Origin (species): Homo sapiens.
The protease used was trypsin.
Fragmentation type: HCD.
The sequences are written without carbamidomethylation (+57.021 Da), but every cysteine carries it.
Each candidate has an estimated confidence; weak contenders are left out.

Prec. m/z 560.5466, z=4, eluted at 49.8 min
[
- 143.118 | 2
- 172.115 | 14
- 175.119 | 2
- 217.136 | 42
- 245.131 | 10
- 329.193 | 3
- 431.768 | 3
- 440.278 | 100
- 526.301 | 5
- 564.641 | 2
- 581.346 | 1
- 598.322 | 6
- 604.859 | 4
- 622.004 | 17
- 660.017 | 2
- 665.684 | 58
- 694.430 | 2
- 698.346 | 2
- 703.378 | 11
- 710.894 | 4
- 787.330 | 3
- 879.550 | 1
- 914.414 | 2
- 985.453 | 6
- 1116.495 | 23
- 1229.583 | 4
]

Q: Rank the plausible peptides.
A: MIMATN[Deamidated]RPDTLDPALLRPGR
Confidence: very likely, 90%
Also possible: MIMATNRPDTLDPALLRPGR picked at isotope +1 - long shot, 10%
The 1 Da shift has two readings: isotope or deamidation.

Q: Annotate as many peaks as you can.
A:
y8(2+)	440.278
y18(3+)	665.684
a2	217.136
y17(3+)	622.004
y19(3+)	703.378
b2	245.131
y16(3+)	598.322
y14(3+)	526.301
y11(2+)	604.859
y13(2+)	710.894
y8-NH3(2+)	431.768
y3	329.193
y6-NH3	694.430
y15(3+)	564.641
y1	175.119
y8	879.550
y5-NH3	581.346